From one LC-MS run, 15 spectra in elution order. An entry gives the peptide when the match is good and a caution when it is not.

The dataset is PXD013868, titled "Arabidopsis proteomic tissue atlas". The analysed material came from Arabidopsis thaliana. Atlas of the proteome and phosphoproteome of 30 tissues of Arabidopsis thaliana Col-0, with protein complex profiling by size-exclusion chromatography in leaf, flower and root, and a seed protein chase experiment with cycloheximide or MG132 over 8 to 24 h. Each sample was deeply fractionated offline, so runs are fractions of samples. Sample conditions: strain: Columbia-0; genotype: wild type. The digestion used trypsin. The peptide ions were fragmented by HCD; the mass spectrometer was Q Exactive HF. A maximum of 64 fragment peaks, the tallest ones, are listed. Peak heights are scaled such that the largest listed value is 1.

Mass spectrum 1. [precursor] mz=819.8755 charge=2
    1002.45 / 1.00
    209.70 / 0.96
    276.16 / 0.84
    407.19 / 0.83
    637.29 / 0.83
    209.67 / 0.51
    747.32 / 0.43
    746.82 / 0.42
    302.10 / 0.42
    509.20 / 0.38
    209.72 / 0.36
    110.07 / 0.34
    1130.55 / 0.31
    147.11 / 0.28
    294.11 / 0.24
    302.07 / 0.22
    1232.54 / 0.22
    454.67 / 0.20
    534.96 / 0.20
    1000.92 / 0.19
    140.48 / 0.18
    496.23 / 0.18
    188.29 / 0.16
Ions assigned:
| m/z | ion |
|---|---|
| 147.11 | y1 +K |
| 276.16 | y2 +E |
| 407.19 | y3 +M |
| 1002.45 | y8 |
| 1130.55 | y9 +K |
| 509.20 | b4 |
| 637.29 | b5 +K |
| 1232.54 | b10 |
| 746.82 | b12++ +ME |
| 110.07 | imm. H |
| 747.32 | b12++ M+1 |
Leading candidate: [+42.0106]-AEEHKHEESIMEK 0.90
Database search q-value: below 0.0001
Measured neutral mass: 1637.736 Da

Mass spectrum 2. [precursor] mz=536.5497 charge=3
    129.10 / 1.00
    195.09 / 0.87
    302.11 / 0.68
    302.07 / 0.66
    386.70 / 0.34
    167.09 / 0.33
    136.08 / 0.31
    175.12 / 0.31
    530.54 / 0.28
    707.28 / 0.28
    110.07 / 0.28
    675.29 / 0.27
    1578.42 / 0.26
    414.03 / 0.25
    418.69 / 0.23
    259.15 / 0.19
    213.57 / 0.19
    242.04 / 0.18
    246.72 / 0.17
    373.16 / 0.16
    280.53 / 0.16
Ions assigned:
| m/z | ion |
|---|---|
| 175.12 | y1 +R |
| 259.15 | y3++ +WR |
| 418.69 | y6++ +M[+15.9949]GD |
| 707.28 | y11++ |
| 195.09 | b2 +GH |
| 386.70 | y6-CH4SO++ |
| 167.09 | a2 |
| 530.54 | precursor-H2O+++ |
| 110.07 | imm. H |
Leading candidate: GHTDDMDM[+15.9949]GDWRR 0.85; or another sequence or form 0.15
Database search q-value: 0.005
Measured neutral mass: 1606.627 Da

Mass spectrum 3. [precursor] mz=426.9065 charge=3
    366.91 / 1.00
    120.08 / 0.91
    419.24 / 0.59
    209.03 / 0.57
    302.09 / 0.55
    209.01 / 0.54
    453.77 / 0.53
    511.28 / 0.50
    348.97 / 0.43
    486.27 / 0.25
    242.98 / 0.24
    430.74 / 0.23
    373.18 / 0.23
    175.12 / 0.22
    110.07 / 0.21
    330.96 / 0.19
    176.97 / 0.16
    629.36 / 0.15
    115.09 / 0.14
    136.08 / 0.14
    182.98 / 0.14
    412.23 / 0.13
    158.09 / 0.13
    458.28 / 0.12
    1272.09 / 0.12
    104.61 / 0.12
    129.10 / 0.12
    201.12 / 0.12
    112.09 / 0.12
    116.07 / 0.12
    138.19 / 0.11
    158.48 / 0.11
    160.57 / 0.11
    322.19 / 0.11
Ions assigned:
| m/z | ion |
|---|---|
| 175.12 | y1 +R |
| 322.19 | y2 +F |
| 419.24 | y3 +P |
| 453.77 | y7++ |
| 511.28 | y8++ +D |
| 373.18 | b3 +TRD |
| 486.27 | b4 +L |
| 430.74 | b7++ +FAR |
| 158.09 | y1-NH3 |
| 629.36 | y5-NH3 |
| 112.09 | imm. R-NH3 |
| 120.08 | imm. F |
Leading candidate: TRDLFARPFR 0.99
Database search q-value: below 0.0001
Measured neutral mass: 1277.698 Da

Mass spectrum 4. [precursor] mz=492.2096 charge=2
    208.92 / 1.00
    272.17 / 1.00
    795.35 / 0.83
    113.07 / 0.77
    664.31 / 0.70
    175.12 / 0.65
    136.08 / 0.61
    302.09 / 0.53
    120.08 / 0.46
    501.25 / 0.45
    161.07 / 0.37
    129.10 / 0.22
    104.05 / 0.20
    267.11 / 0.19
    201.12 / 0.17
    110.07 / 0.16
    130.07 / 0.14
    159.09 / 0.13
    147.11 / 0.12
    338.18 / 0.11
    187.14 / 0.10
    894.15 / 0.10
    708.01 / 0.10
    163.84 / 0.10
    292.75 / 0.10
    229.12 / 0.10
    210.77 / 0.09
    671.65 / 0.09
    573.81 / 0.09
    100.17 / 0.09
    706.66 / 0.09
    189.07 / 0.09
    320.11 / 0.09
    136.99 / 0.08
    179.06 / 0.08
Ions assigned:
| m/z | ion |
|---|---|
| 175.12 | y1 +R |
| 338.18 | y2 +Y |
| 501.25 | y3 +Y |
| 664.31 | y4 +Y |
| 795.35 | y5 +M |
| 189.07 | b2 +GM |
| 320.11 | b3 +M |
| 161.07 | a2 |
| 104.05 | imm. M |
| 136.08 | imm. Y |
Leading candidate: GMMYYYR 0.99
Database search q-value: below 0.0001
Measured neutral mass: 982.405 Da

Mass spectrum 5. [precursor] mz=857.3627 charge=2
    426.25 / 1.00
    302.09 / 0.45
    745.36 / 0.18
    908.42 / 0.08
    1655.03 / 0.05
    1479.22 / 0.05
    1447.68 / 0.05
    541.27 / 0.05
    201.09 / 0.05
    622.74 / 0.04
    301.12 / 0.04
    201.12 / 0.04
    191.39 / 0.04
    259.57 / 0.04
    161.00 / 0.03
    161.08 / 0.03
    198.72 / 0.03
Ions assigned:
| m/z | ion |
|---|---|
| 426.25 | y4 |
| 541.27 | y5 +D |
| 745.36 | y7 +GF |
| 908.42 | y8 +Y |
| 201.09 | b2 +AE |
| 301.12 | internal AND |
Leading candidate: AEANDSSMYGFDPPGR 0.90
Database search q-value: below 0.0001
Protein: Serine/threonine protein phosphatase 2A 57 kDa regulatory subunit B' alpha isoform (B'ALPHA, O04375)
Location: 16-31
Protein's organism: Arabidopsis thaliana
Measured neutral mass: 1712.711 Da

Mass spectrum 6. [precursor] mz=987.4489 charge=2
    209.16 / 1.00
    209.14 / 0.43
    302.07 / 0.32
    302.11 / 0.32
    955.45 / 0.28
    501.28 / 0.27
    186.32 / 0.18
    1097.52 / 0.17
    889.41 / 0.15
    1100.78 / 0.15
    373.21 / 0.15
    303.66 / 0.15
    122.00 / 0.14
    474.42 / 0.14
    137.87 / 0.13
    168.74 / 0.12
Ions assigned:
| m/z | ion |
|---|---|
| 373.21 | y3 +PTR |
| 501.28 | y4 +Q |
| 889.41 | y7 +SWD |
| 1097.52 | y9 +HA |
| 955.45 | precursor-CH4SO++ |
Leading candidate: M[+15.9949]MINEELHASWDQPTR 0.55; or MM[+15.9949]INEELHASWDQPTR 0.35
Positional isomers that this scan does not fully resolve.
Measured neutral mass: 1972.883 Da

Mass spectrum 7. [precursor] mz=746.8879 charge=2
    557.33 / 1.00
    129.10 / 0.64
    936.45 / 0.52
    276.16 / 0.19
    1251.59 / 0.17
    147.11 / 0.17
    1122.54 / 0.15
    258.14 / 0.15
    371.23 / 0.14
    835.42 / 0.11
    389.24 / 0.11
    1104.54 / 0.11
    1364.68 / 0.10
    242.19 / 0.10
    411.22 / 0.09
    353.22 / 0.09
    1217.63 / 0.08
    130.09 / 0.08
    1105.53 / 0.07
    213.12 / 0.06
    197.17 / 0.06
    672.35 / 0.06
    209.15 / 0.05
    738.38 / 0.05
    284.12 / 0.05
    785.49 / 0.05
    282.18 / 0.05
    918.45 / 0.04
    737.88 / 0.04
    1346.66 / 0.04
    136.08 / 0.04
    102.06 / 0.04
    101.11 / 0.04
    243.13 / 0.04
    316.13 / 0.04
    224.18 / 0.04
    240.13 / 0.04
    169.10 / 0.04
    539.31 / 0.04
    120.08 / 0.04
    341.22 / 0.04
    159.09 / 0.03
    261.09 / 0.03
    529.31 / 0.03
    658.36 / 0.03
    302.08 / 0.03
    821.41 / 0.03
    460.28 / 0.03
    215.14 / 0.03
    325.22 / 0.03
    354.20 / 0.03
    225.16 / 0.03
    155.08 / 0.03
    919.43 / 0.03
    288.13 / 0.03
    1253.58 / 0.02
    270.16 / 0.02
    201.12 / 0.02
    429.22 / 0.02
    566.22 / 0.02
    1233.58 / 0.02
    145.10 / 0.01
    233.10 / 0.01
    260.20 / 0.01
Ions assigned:
| m/z | ion |
|---|---|
| 147.11 | y1 +K |
| 276.16 | y2 +E |
| 389.24 | y3 +L |
| 460.28 | y4 +A |
| 557.33 | y5 +P |
| 672.35 | y6 +D |
| 835.42 | y7 +Y |
| 1122.54 | y9 +WT |
| 1251.59 | y10 +E |
| 1364.68 | y11 +L |
| 242.19 | b2 +KL |
| 371.23 | b3 +E |
| 658.36 | b5 +WT |
| 821.41 | b6 +Y |
| 936.45 | b7 +D |
| 1104.54 | b9 +PA |
| 1217.63 | b10 +L |
| 1346.66 | b11 +E |
| 129.10 | y1-H2O |
| 130.09 | y1-NH3 |
| 258.14 | y2-H2O |
| 539.31 | y5-H2O |
| 918.45 | y8-H2O |
| 1105.53 | y9-NH3 |
| 1233.58 | y10-H2O |
| 224.18 | b2-H2O |
| 225.16 | b2-NH3 |
| 353.22 | b3-H2O |
| 354.20 | b3-NH3 |
| 919.43 | b7-NH3 |
| 101.11 | a1 |
| 737.88 | precursor-H2O++ |
| 738.38 | precursor-NH3++ |
| 169.10 | internal PA |
| 215.14 | internal LE-CO |
| 243.13 | internal LE |
| 282.18 | internal PAL |
| 284.12 | internal DPA |
| 288.13 | internal WT |
| 316.13 | internal EW |
| 411.22 | internal PALE |
| 566.22 | internal WTYD |
| 102.06 | imm. E |
| 136.08 | imm. Y |
| 159.09 | imm. W |
Leading candidate: KLEWTYDPALEK 0.99
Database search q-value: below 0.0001
Measured neutral mass: 1491.761 Da

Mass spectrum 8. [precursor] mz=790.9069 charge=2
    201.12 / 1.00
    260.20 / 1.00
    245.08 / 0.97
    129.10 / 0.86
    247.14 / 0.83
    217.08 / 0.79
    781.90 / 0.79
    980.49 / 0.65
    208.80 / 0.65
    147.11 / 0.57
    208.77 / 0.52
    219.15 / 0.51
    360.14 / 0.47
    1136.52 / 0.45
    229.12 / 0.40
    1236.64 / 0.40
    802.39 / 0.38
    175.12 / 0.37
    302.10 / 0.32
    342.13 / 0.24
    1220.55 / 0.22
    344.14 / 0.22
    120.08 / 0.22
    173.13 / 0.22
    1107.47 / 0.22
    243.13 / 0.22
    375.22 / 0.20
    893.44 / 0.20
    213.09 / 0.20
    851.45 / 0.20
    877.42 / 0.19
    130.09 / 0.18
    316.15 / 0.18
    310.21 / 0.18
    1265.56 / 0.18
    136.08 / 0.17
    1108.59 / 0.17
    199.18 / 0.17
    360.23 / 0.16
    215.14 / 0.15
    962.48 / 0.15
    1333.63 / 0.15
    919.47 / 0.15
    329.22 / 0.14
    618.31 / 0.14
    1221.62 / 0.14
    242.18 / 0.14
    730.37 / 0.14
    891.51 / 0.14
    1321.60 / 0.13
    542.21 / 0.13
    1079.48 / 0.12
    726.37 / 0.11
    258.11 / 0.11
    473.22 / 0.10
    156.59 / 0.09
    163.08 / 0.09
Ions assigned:
| m/z | ion |
|---|---|
| 147.11 | y1 +K |
| 260.20 | y2 +L |
| 375.22 | y3 +D |
| 851.45 | y7 |
| 980.49 | y8 +E |
| 1108.59 | y9 +K |
| 726.37 | y12++ +TEL |
| 360.14 | b3 +ETE |
| 473.22 | b4 +L |
| 730.37 | b6 +KE |
| 1321.60 | b11 |
| 129.10 | y1-H2O |
| 130.09 | y1-NH3 |
| 242.18 | y2-H2O |
| 962.48 | y8-H2O |
| 213.09 | b2-H2O |
| 342.13 | b3-H2O |
| 781.90 | precursor-H2O++ |
| 344.14 | internal EVD |
| 120.08 | imm. F |
Leading candidate: ETELKETFEVDLK 0.99
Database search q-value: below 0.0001
Measured neutral mass: 1579.799 Da

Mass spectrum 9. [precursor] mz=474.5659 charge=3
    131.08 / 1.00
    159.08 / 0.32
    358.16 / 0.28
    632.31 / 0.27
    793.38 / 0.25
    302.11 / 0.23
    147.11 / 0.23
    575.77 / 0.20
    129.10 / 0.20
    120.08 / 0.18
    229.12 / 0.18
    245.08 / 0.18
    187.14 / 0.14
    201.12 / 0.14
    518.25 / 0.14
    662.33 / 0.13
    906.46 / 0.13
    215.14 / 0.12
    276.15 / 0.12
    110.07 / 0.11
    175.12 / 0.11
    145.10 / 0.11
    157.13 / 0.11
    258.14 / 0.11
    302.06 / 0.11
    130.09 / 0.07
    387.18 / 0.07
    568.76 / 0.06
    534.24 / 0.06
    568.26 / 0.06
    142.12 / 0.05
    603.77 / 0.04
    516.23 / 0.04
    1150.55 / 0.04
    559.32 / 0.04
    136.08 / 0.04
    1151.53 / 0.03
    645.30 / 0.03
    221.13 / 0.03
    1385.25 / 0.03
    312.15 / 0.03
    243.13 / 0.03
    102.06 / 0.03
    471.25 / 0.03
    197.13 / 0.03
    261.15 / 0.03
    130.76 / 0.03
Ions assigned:
| m/z | ion |
|---|---|
| 147.11 | y1 +K |
| 276.15 | y2 +E |
| 534.24 | y4 +EE |
| 662.33 | y5 +K |
| 793.38 | y6 +M |
| 906.46 | y7 +L |
| 518.25 | y8++ +E |
| 1150.55 | y9 +D |
| 575.77 | y9++ |
| 632.31 | y10++ +L |
| 159.08 | b2 +SA |
| 387.18 | b4 +LD |
| 516.23 | b5 +E |
| 129.10 | y1-H2O |
| 130.09 | y1-NH3 |
| 258.14 | y2-H2O |
| 645.30 | y5-NH3 |
| 131.08 | a2 |
| 201.12 | internal LD-CO |
| 215.14 | internal EL-CO |
| 229.12 | internal LD |
| 243.13 | internal EL |
| 245.08 | internal DE |
| 358.16 | internal LDE |
| 471.25 | internal LDEL |
| 102.06 | imm. E |
Leading candidate: SALDELMKEEEK 0.99
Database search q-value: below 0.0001
Measured neutral mass: 1420.676 Da

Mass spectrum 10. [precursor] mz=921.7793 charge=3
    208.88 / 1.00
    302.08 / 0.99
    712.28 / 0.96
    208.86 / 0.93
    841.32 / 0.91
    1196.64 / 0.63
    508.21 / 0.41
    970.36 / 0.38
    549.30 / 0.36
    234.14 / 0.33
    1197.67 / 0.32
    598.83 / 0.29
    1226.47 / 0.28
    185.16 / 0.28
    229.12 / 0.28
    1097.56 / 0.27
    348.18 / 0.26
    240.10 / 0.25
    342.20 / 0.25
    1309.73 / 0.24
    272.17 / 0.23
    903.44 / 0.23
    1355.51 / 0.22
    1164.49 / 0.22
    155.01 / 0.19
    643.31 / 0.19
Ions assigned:
| m/z | ion |
|---|---|
| 234.14 | y2 +SK |
| 348.18 | y3 +N |
| 508.21 | y4 +C[+57.0215] |
| 712.28 | y6 +GM[+15.9949] |
| 841.32 | y7 +E |
| 970.36 | y8 +E |
| 1226.47 | y10 +QQ |
| 1355.51 | y11 +E |
| 229.12 | b2 +ID |
| 342.20 | b3 +I |
| 1097.56 | b10 |
| 549.30 | b10++ |
| 1196.64 | b11 +V |
| 598.83 | b11++ |
| 1309.73 | b12 +L |
Leading candidate: IDIVEKGDNLVLVEQQEEGM[+15.9949]C[+57.0215]NSK 0.99
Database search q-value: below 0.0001
Measured neutral mass: 2762.316 Da

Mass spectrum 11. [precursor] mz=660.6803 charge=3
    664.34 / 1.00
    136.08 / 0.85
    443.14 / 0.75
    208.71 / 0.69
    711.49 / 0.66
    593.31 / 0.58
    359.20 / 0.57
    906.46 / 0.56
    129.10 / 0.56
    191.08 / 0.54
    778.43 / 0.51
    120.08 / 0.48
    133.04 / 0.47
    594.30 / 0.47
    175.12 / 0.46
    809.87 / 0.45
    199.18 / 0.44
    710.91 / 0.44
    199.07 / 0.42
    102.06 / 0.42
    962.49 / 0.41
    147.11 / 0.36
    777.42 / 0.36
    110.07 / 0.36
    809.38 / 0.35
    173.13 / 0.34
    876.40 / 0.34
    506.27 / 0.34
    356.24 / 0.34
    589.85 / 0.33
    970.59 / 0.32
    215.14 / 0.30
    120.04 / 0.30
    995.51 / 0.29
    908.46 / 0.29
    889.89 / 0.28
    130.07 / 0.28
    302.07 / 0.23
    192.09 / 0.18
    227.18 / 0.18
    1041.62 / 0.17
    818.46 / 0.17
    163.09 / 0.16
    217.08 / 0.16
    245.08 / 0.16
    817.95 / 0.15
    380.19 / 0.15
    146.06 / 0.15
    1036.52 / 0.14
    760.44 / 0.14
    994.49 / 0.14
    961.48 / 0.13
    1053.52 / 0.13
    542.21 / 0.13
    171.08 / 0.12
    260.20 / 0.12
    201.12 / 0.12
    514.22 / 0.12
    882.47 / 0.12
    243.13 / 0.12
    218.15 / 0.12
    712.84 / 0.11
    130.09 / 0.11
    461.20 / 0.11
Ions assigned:
| m/z | ion |
|---|---|
| 147.11 | y1 +K |
| 260.20 | y2 +L |
| 356.24 | y6++ |
| 970.59 | y9 +SAT |
| 1041.62 | y10 +A |
| 589.85 | y11++ +H |
| 710.91 | y13++ +LE |
| 760.44 | y14++ +V |
| 817.95 | y15++ +D |
| 882.47 | y16++ +E |
| 217.08 | b2 +ES |
| 129.10 | y1-H2O |
| 130.09 | y1-NH3 |
| 199.07 | b2-H2O |
| 443.14 | b4-H2O |
| 542.21 | b5-H2O |
| 461.20 | b8-H2O++ |
| 908.46 | b17-H2O++ |
| 102.06 | a1 |
| 110.07 | imm. H |
| 818.46 | y15++ M+1 |
Leading candidate: ESEDVLEHASATPQLLLK 0.99
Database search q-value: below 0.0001
Measured neutral mass: 1979.019 Da

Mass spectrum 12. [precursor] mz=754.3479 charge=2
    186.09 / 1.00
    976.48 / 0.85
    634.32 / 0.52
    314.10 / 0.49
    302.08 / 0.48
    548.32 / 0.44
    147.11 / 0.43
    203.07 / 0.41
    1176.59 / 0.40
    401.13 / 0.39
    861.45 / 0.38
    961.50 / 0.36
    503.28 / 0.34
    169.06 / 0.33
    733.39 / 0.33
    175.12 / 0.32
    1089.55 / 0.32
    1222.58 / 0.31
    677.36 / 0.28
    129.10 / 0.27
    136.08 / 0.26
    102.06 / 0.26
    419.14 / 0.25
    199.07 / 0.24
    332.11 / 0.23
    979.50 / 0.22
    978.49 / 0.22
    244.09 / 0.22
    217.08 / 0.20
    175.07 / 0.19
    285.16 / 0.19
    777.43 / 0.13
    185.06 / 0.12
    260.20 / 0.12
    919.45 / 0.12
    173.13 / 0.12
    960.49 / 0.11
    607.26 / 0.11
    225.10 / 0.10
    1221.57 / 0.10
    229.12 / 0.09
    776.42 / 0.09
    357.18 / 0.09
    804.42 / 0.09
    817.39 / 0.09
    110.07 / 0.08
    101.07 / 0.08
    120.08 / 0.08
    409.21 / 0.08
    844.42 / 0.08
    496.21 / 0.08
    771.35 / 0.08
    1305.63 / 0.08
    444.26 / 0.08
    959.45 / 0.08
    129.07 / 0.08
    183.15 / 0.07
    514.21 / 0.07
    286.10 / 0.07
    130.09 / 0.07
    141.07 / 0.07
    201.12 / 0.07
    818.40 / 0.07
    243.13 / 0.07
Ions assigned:
| m/z | ion |
|---|---|
| 147.11 | y1 +K |
| 260.20 | y2 +I |
| 503.28 | y4 +NE |
| 634.32 | y5 +M |
| 733.39 | y6 +V |
| 861.45 | y7 +Q |
| 976.48 | y8 +D |
| 1089.55 | y9 +L |
| 1176.59 | y10 +S |
| 1305.63 | y11 +E |
| 203.07 | b2 +DS |
| 332.11 | b3 +E |
| 419.14 | b4 +S |
| 129.10 | y1-H2O |
| 130.09 | y1-NH3 |
| 844.42 | y7-NH3 |
| 959.45 | y8-NH3 |
| 185.06 | b2-H2O |
| 314.10 | b3-H2O |
| 401.13 | b4-H2O |
| 514.21 | b5-H2O |
| 175.07 | a2 |
| 173.13 | internal SL-CO |
| 199.07 | internal SE-H2O |
| 201.12 | internal SL |
| 217.08 | internal SE |
| 229.12 | internal LD |
| 243.13 | internal EI |
| 244.09 | internal DQ |
| 357.18 | internal LDQ |
| 101.07 | imm. Q |
| 102.06 | imm. E |
Leading candidate: DSESLDQVMNEIK 0.99
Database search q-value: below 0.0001
Measured neutral mass: 1506.681 Da

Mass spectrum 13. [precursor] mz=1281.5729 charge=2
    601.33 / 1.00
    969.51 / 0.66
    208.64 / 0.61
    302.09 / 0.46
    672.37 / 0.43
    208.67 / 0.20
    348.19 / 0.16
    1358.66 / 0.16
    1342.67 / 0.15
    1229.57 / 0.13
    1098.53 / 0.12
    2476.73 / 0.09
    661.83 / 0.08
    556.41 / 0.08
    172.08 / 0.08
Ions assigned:
| m/z | ion |
|---|---|
| 348.19 | y4 |
| 601.33 | y7 +PGV |
| 672.37 | y8 +A |
| 969.51 | y11 +PAE |
| 1098.53 | y12 +E |
| 1229.57 | y13 +M |
| 1342.67 | y14 +L |
Leading candidate: FSSDM[+15.9949]SSSDFILMEPAEAPGVGSGK 0.80; or FSSDMSSSDFILM[+15.9949]EPAEAPGVGSGK 0.10
Positional isomers that this scan does not fully resolve.
Measured neutral mass: 2561.131 Da

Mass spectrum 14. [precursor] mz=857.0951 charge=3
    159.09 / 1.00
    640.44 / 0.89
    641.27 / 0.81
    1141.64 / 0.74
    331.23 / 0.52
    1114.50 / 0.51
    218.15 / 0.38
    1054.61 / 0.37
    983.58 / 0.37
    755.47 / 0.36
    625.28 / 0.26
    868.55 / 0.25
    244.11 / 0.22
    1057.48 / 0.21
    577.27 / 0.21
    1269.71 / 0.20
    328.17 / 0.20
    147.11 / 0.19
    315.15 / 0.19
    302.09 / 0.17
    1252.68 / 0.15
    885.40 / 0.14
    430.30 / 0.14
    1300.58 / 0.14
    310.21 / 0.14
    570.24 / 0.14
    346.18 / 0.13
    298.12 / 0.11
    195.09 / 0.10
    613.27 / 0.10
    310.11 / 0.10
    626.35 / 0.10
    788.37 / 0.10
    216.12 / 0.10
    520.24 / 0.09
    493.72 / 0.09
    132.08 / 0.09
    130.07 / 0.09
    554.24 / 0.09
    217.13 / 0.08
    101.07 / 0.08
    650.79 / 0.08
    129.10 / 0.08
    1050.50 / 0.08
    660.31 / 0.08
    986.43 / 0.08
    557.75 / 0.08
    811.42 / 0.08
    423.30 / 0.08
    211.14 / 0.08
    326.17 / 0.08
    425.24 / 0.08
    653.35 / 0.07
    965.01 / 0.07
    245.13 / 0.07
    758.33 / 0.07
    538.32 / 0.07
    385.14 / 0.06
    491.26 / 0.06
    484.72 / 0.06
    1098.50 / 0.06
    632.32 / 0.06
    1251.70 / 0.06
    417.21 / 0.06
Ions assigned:
| m/z | ion |
|---|---|
| 147.11 | y1 +K |
| 218.15 | y2 +A |
| 331.23 | y3 +I |
| 430.30 | y4 +V |
| 640.44 | y6 +PL |
| 755.47 | y7 +D |
| 868.55 | y8 +L |
| 983.58 | y9 +D |
| 1054.61 | y10 +A |
| 1141.64 | y11 +S |
| 1269.71 | y12 +Q |
| 965.01 | y18++ |
| 195.09 | b2 +GH |
| 310.11 | b3 +D |
| 570.24 | b5 +M[+15.9949]L |
| 641.27 | b6 +A |
| 885.40 | b8 +PF |
| 986.43 | b9 +T |
| 493.72 | b9++ |
| 1057.48 | b10 +A |
| 1114.50 | b11 +G |
| 557.75 | b11++ |
| 1300.58 | b12 +W |
| 650.79 | b12++ |
| 758.33 | b14++ +QS |
| 129.10 | y1-H2O |
| 1251.70 | y12-H2O |
| 1252.68 | y12-NH3 |
| 626.35 | y12-H2O++ |
| 577.27 | b6-CH4SO |
| 484.72 | b9-H2O++ |
| 520.24 | b10-H2O++ |
| 1050.50 | b11-CH4SO |
| 211.14 | internal PL |
| 217.13 | internal PF-CO |
| 244.11 | internal GW |
| 245.13 | internal PF |
| 310.21 | internal PLV |
| 315.15 | internal WQ |
| 326.17 | internal LDP |
| 328.17 | internal PFT-H2O |
| 346.18 | internal PFT |
| 423.30 | internal PLVI |
| 425.24 | internal DPLV |
| 660.31 | internal PFTAGW |
| 101.07 | imm. Q |
| 159.09 | imm. W |
Leading candidate: GHDM[+15.9949]LAPFTAGWQSADLDPLVIAK 0.99
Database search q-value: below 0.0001
Measured neutral mass: 2568.263 Da

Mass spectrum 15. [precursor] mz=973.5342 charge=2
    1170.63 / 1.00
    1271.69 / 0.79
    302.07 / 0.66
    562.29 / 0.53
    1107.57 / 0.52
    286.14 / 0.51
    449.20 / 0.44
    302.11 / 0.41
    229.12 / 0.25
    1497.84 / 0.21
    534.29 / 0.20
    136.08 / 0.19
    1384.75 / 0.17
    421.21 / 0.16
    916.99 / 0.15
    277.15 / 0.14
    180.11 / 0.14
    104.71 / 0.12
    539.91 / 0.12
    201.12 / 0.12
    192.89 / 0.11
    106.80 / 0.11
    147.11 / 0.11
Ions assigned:
| m/z | ion |
|---|---|
| 147.11 | y1 +K |
| 1170.63 | y11 |
| 1271.69 | y12 +T |
| 1497.84 | y14 +LI |
| 229.12 | b2 +DL |
| 286.14 | b3 +G |
| 449.20 | b4 +Y |
| 562.29 | b5 +L |
| 201.12 | a2 |
| 421.21 | a4 |
| 534.29 | a5 |
| 277.15 | internal YL |
| 136.08 | imm. Y |
Leading candidate: DLGYLITPTILENIGEGK 0.90
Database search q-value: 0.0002
Protein: DNA-directed RNA polymerase IV subunit 7 (NRPD7, Q8LE42)
Location: 44-61
Protein's organism: Arabidopsis thaliana
Measured neutral mass: 1945.054 Da